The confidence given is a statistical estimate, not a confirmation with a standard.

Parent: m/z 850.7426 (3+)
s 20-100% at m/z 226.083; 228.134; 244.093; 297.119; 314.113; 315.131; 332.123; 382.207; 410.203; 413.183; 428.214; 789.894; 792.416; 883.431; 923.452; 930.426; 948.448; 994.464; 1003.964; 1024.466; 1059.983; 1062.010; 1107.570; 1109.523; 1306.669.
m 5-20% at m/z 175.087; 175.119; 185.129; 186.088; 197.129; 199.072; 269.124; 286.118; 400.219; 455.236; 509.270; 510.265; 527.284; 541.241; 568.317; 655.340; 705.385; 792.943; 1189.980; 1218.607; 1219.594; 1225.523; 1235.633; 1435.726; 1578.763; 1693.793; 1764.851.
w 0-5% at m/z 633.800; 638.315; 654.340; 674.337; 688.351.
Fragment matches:
315.131: b3
1003.964: y19-NH3++
297.119: b3-H2O
1062.010: y20++
948.448: y18++
244.093: b2
792.416: y7
923.452: y8
428.214: b4
1107.570: y10
410.203: b4-H2O
789.894: y15++
226.083: b2-H2O
228.134: int(VQ)
1306.669: y12
1235.633: y11
705.385: y6
455.236: y4
527.284: b5
400.219: a4
1218.607: y11-NH3
568.317: y5
509.270: b5-H2O
1578.763: y15
1693.793: y16
185.129: int(AL)
655.340: b6
1764.851: y17
186.088: int(NA)
638.315: b6-NH3
688.351: y6-NH3
Possible peptides:
1. ENALVQMADGSQAQLAMSHLNGHK, 99%
Molecular formula: C105H172N34O36S2 | Monoisotopic mass: 2549.2115 Da | Matched intensity: 56% | Backbone bonds with an ion: 16 of 23 | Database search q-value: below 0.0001 | Source protein: Polypyrimidine tract-binding protein 1 (Ptbp1, P17225) | Position in protein: 399-422 | Organism: Mus musculus | Stretches of unproven order: E1-N2, G10-Q12, L15-A16, N21-K24

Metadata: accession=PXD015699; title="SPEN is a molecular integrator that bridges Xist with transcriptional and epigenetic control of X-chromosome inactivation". Species sampled: Mus musculus. Digestion enzyme: trypsin. Fragment spectra were generated by HCD and measured on Q Exactive HF-X.